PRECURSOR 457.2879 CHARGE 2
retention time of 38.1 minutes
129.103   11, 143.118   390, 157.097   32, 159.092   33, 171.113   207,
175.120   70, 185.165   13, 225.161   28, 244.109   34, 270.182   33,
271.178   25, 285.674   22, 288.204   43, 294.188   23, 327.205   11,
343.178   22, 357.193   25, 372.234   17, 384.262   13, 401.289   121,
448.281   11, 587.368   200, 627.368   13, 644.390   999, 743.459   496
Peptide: GLVGWILR (99%)
Modified residues: none
Formula: C44H72N12O9
Calculated monoisotopic mass: 912.5545 Da
Error: +7.4 ppm
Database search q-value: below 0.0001
Protein match: GAF domain protein (DVU_1682, Q72BF4)
Residues: 58-65
Ion assignments:
129.103   11 [internal-VG-28], 143.118   390 [a2], 157.097   32 [internal-VG], 159.092   33 [immonium W], 171.113   207 [b2],
175.120   70 [y1], 185.165   13 [unassigned], 225.161   28 [unassigned], 244.109   34 [internal-GW], 270.182   33 [b3],
271.178   25 [y2-17], 285.674   22 [y4-17^2], 288.204   43 [y2], 294.188   23 [y4^2], 327.205   11 [b4],
343.178   22 [internal-VGW], 357.193   25 [internal-GWI], 372.234   17 [y6^2], 384.262   13 [y3-17], 401.289   121 [y3],
448.281   11 [parent-18^2], 587.368   200 [y4], 627.368   13 [y5-17], 644.390   999 [y5], 743.459   496 [y6]

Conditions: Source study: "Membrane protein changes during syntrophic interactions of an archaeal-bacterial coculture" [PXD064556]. The study's record names Nitratidesulfovibrio vulgaris str. Hildenborough and Methanococcus maripaludis S2. Recorded for this sample: material: whole cells; medium: CCMA medium, anaerobic, 37 °C; time: stationary phase. Digestion was done with trypsin. The fragmentation method was HCD, and the measurements were made on Orbitrap Exploris 480.